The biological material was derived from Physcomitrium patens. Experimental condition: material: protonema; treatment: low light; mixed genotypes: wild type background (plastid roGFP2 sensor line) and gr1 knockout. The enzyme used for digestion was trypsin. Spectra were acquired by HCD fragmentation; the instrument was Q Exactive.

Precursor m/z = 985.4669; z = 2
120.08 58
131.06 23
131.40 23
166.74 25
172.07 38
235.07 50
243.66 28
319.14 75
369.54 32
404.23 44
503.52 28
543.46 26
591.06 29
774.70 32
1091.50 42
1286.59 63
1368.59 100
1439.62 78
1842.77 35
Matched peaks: 1091.50: y10, 1439.62: y14, 172.07: b2 +GN, 319.14: b3 +F, 1368.59: b14, 120.08: imm F
Interpretation: GNFLVAGGYSSEDANEAIR
How sure: good
Chemical formula: C84H128N24O31
Calculated monoisotopic mass: 1968.9177 Da
Mass error: +0.8 ppm
Share of listed intensity explained: 47%
Backbone bonds with an ion: 5 of 18
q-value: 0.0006
From protein: NADH:flavin oxidoreductase/NADH oxidase N-terminal domain-containing protein (LOC112277486, A0A2K1IDL9)
Protein positions: 321-339
Organism: Physcomitrium patens
Neutral mass: 1968.919 Da